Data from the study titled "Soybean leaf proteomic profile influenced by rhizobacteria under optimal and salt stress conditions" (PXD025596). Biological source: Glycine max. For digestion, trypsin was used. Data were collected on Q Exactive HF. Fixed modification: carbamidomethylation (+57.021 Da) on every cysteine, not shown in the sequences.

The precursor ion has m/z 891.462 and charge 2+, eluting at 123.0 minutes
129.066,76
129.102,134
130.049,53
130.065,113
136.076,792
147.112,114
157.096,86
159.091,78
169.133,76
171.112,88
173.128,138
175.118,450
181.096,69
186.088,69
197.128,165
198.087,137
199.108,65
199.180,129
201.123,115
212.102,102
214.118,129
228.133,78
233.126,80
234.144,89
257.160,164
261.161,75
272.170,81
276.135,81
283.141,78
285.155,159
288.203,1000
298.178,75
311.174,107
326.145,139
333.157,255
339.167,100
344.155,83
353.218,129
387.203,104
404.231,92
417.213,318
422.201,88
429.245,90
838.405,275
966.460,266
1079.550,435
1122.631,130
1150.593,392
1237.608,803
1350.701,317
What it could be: {"VGGAFLSALQSNFSDIR": "99%"}
Modified residues: none
Elemental formula: C79H124N22O25
Matched intensity: 59%
Bond coverage: 11 of 16
Observed mass: 1780.909 Da
Labelled peaks: 175.118 is y1, 288.203 is y2, 838.405 is y7, 966.460 is y8, 1079.550 is y9, 1150.593 is y10, 1237.608 is y11, 1350.701 is y12, 157.096 is b2, 214.118 is b3, 285.155 is b4, 129.102 is a2, 257.160 is a4, 129.066 is int(GA), 173.128 is int(LS-28), 186.088 is int(GGA), 201.123 is int(LS), 261.161 is int(FL), 276.135 is int(GAF), 333.157 is int(GGAF)